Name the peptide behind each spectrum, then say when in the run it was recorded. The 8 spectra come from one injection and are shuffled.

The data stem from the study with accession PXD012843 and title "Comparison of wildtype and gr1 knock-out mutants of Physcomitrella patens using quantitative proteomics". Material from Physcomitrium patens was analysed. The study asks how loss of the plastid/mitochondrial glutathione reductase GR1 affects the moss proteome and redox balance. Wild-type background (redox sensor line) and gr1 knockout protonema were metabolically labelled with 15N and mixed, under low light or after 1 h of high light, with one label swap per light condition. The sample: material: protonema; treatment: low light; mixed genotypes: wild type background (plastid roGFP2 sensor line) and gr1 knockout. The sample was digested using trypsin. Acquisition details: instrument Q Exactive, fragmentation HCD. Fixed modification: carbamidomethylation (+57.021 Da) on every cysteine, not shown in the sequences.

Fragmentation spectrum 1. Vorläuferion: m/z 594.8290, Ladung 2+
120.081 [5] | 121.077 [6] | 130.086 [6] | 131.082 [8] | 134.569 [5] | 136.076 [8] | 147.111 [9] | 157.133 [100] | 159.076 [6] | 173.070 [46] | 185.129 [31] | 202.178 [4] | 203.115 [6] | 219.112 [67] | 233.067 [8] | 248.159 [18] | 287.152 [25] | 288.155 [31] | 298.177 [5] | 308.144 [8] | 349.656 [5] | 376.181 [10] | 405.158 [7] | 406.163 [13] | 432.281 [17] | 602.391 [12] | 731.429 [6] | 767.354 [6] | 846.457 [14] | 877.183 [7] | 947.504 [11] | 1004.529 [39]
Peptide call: ALGTDEAVALTK
Confidence: 99%
Explained peaks: y1 147.111; y2 248.159; y4 432.281; y6 602.391; y7 731.429; y8 846.457; y9 947.504; y10 1004.529; b2 185.129; y1-NH3 130.086; a2 157.133; GT-CO internal 131.082; GT internal 159.076
Eluted at 104.0 min

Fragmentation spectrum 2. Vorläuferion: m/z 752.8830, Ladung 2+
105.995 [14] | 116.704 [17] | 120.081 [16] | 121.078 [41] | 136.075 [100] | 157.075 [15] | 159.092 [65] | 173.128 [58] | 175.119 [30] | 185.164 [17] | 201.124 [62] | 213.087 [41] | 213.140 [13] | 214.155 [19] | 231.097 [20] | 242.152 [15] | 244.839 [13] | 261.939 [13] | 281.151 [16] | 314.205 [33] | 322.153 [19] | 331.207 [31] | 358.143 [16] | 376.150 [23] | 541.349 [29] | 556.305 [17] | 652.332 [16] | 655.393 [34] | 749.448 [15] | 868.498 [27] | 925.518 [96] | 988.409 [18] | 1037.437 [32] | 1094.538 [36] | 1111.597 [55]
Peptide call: ETYWGNVNPIGVR
Confidence: 99%
Explained peaks: y1 175.119; y3 331.207; y5 541.349; y6 655.393; y8 868.498; y9 925.518; y10 1111.597; y10^2 556.305; b2 231.097; b2-H2O 213.087; b3-H2O 376.150; Imm-Y 136.075; Imm-W 159.092
Eluted at 140.4 min

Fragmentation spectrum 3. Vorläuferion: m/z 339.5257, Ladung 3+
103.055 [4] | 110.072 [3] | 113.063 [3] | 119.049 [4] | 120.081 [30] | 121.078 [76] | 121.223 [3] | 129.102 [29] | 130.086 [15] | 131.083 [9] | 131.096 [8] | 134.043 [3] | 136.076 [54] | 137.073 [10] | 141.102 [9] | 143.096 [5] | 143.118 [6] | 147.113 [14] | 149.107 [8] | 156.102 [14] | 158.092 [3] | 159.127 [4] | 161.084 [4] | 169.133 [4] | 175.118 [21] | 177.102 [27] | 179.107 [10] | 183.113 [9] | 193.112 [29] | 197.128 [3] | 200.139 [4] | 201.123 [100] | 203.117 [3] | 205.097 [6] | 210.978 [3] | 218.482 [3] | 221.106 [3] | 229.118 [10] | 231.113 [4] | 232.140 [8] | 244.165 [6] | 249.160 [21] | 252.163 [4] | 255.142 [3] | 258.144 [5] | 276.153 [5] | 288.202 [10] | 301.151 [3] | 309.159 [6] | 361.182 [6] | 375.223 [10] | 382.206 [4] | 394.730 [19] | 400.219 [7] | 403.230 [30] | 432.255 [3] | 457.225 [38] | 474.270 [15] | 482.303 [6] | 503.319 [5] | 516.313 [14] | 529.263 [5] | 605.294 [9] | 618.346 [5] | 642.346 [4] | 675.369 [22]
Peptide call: DILGDKVEK
Confidence: 99%
Explained peaks: y1 147.113; y2 276.153; y3 375.223; y4 503.319; y4^2 252.163; y5 618.346; y6 675.369; y7^2 394.730; b2 229.118; b6 642.346; y1-H2O 129.102; y1-NH3 130.086; y2-H2O 258.144; y3-H2O^2 179.107; a2 201.123; GDK internal 301.151; GDKV internal 400.219
Eluted at 64.1 min

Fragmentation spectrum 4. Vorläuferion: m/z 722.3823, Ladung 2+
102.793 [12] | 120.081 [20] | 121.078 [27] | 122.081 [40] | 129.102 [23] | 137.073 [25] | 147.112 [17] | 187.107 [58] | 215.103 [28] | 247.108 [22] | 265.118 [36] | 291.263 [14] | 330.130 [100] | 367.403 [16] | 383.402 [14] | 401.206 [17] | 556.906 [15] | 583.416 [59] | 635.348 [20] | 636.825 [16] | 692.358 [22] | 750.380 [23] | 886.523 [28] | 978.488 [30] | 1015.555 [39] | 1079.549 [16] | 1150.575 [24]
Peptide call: VDDVESTDPLLLK
Confidence: 99%
Explained peaks: y1 147.112; y5 583.416; y8 886.523; y9 1015.555; b2 215.103; b3 330.130; y1-H2O 129.102; a2 187.107
Likely co-fragmented peptide: EYATEVDVDFVR (2+, m/z 721.84): y5 635.348; y6 750.380; y8 978.488; y10 1150.575
Eluted at 137.4 min

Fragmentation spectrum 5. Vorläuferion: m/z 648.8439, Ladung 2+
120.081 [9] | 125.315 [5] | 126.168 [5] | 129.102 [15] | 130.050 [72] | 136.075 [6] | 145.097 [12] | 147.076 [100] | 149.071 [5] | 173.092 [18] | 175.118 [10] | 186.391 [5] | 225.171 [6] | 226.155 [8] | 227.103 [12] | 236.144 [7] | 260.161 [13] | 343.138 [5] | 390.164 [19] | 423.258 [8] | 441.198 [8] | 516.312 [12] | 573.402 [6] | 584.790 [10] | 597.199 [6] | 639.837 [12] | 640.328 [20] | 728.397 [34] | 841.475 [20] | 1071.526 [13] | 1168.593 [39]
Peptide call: KPDDLPDEIVR
Confidence: 99%
Explained peaks: y1 175.118; y4 516.312; y6 728.397; y7 841.475; y9 1071.526; y10 1168.593; y10^2 584.790; b2 226.155; prec-H2O^2 639.837; prec-NH3^2 640.328; PDDL internal 441.198
Eluted at 93.4 min

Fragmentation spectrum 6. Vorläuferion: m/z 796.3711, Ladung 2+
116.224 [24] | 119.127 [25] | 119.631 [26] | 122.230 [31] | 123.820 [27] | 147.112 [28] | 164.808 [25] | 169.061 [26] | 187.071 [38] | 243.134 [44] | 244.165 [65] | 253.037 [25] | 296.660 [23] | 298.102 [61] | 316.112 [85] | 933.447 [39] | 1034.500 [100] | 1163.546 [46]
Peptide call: EGELETTDEATTAPK
Confidence: 99%
Explained peaks: y1 147.112; y2 244.165; y9 933.447; y10 1034.500; y11 1163.546; b2 187.071; b3 316.112; b2-H2O 169.061; b3-H2O 298.102; EL internal 243.134
Eluted at 73.1 min

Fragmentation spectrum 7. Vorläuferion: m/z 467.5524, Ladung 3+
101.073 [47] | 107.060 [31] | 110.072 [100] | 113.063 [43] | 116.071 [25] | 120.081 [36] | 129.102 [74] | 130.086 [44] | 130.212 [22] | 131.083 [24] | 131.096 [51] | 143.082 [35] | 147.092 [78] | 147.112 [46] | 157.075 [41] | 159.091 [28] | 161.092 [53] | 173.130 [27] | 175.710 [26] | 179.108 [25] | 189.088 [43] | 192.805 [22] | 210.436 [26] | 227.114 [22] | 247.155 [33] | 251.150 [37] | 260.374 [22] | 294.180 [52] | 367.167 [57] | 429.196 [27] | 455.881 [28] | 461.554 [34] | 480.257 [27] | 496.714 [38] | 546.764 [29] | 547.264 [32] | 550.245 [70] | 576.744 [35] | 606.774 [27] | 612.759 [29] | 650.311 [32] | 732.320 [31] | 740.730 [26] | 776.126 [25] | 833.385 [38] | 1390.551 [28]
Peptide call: TSLHETHDGEFK
Confidence: 99%
Explained peaks: y1 147.112; y2 294.180; y6 732.320; y7 833.385; y9^2 550.245; y9^3 367.167; y10^2 606.774; y11^2 650.311; b2 189.088; y1-H2O 129.102; y1-NH3 130.086; a2 161.092; prec-H2O^3 461.554; Imm-H 110.072; Imm-F 120.081
Eluted at 34.7 min

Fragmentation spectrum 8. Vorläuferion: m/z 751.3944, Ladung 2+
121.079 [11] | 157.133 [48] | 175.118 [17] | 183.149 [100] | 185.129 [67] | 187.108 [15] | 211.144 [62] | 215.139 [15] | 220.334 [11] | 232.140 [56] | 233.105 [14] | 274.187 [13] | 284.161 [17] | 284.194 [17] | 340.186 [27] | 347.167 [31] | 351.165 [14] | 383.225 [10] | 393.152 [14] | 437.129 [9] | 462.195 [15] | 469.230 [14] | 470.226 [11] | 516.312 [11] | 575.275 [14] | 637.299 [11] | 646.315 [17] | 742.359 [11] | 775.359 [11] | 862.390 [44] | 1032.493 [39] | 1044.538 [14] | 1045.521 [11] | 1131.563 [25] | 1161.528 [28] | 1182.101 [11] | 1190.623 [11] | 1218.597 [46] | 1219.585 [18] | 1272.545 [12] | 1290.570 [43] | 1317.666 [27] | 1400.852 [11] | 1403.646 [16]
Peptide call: AIVSSGDDQLEIVR
Confidence: 99%
Explained peaks: y1 175.118; y2 274.187; y4 516.312; y9 1044.538; y10 1131.563; y11 1218.597; y12 1317.666; b2 185.129; b3 284.194; a2 157.133
Eluted at 126.2 min